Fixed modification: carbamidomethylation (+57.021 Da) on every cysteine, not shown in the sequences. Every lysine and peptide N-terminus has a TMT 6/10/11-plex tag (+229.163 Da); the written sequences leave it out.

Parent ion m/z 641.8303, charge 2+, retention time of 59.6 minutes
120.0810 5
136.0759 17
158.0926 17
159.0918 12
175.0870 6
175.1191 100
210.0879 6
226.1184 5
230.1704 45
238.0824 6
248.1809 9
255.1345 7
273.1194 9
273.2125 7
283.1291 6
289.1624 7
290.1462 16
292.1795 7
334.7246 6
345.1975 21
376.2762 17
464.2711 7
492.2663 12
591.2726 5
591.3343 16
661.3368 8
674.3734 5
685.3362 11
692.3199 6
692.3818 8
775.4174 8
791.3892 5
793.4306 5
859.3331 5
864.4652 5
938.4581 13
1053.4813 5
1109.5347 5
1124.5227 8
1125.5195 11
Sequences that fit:
1) DFVTTAEDR, 0.99
Modifications: only the fixed ones
Error: +4.4 ppm
Intensity explained: 64%
Cleavages seen: 8 of 8
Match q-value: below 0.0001
Precursor neutral mass: 1281.646 Da
Ion assignments: 175.1191 y1 +R, 290.1462 y2 +D, 591.2726 y5 +TAE, 692.3199 y6 +T, 791.3892 y7 +V, 938.4581 y8 +F, 345.1975 b1 +D, 492.2663 b2 +F, 591.3343 b3 +V, 692.3818 b4 +T, 793.4306 b5 +T, 864.4652 b6 +A, 158.0926 y1-NH3, 273.1194 y2-NH3, 674.3734 b4-H2O, 775.4174 b5-H2O, 464.2711 a2, 120.0810 immonium F, 230.1704 tag ion

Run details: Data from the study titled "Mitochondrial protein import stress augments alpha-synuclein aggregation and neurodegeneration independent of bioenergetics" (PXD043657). Material from Mus musculus was analysed. Experimental condition: material: spinal cord, Triton X-100 insoluble fraction; extract: 0.5% Triton X-100 insoluble fraction. Digestion was done with trypsin. Source instrument: Orbitrap Fusion Lumos.